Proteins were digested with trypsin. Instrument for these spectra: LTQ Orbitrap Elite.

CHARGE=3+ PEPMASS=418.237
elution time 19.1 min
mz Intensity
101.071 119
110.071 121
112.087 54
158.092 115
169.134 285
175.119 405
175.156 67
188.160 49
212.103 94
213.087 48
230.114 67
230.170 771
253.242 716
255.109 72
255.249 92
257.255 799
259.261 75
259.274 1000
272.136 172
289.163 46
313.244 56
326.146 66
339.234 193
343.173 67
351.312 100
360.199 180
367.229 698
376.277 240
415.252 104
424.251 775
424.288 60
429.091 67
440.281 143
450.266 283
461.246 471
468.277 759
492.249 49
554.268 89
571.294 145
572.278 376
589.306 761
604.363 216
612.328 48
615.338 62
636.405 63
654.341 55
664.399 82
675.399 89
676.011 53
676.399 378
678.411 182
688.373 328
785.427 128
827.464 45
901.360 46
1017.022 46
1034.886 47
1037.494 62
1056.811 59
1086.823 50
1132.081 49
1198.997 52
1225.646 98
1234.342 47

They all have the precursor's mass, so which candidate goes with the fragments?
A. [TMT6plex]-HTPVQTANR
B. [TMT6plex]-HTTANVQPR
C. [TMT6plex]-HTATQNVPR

Result: A, [TMT6plex]-HTPVQTANR. Number of matched b and y ions: 10 for A, 4 for B and 4 for C.

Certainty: 0.99
Fragment matches: 101.071 Q immonium; 110.071 H immonium; 112.087 R-NH3 immonium; 158.092 y1-NH3; 175.119 y1; 212.103 QT-H2O internal; 230.114 QT internal; 230.170 intact tag; 272.136 y2-NH3; 289.163 y2; 339.234 a1; 343.173 y3-NH3; 360.199 y3; 367.229 b1; 440.281 a2; 450.266 b2-H2O; 461.246 y4; 468.277 b2; 571.294 y5-H2O; 572.278 y5-NH3; 589.306 y5; 636.405 a4; 664.399 b4; 688.373 y6; 785.427 y7